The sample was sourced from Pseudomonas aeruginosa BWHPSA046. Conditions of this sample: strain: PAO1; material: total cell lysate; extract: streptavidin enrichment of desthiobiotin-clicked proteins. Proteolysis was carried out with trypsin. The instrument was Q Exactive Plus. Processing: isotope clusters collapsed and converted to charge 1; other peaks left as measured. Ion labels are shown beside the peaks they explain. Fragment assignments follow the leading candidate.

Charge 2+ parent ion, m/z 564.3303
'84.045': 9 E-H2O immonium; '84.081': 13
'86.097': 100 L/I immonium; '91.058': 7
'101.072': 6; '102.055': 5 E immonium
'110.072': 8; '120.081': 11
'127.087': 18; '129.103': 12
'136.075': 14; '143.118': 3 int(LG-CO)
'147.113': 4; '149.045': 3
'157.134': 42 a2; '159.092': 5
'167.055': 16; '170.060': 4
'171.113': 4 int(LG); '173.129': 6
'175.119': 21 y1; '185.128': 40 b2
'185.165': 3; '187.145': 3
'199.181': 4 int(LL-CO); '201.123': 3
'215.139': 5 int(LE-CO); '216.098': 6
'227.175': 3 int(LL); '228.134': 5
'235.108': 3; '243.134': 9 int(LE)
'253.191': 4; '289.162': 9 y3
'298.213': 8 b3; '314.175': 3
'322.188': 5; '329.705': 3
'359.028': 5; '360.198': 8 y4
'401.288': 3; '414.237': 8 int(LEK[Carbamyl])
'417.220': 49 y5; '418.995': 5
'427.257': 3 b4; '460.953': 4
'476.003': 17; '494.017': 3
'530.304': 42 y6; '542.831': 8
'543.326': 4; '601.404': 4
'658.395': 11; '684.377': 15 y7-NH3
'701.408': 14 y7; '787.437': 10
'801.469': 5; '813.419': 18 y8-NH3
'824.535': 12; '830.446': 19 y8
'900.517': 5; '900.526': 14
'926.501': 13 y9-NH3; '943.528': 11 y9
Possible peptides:
1. ALLEK[Carbamyl]LGAGGR | 90%
PTMs: carbamylation on K5
Formula: C48H86N16O15
Precursor error: +0.2 ppm
Bond coverage: 8 of 10
Source protein: Ribosomal RNA small subunit methyltransferase H (rsmH, Q9HVZ5)
Precursor neutral mass: 1126.646 Da
Order not fixed by the main ion series: A1-L2